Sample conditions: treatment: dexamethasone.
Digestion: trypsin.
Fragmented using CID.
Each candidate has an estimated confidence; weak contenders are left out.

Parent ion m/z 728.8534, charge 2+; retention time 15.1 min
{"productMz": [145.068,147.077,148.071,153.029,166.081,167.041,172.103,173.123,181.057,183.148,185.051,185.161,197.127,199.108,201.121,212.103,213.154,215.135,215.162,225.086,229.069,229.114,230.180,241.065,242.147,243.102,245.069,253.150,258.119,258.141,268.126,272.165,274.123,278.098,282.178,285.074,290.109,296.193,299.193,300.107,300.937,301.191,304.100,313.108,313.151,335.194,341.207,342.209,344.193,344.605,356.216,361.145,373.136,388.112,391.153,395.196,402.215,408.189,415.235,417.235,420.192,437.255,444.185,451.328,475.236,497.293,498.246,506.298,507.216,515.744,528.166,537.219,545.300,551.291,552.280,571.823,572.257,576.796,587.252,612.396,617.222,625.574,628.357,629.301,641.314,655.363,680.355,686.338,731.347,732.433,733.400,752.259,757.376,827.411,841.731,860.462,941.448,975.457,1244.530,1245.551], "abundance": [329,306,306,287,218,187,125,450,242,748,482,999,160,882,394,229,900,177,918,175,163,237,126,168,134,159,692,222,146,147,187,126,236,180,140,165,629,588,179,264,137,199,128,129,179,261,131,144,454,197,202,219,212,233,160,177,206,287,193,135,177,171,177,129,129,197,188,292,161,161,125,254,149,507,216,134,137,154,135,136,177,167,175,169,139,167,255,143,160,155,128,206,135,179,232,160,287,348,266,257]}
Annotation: y3 +YVR = 437.26, y4 +N = 551.29, y5 +E = 680.36, y6 +F = 827.41, y7 +N = 941.45, y10 +SSE = 1244.53, b2 +LV = 213.15, b3-H2O = 282.18, b5-H2O = 498.25, a2 = 185.16, y10 M+1 = 1245.55
Candidate peptides: {"LVSSENFENYVR": "99%"}
Error: -4.9 ppm
Explained intensity: 17%
Cleavages seen: 6 of 11
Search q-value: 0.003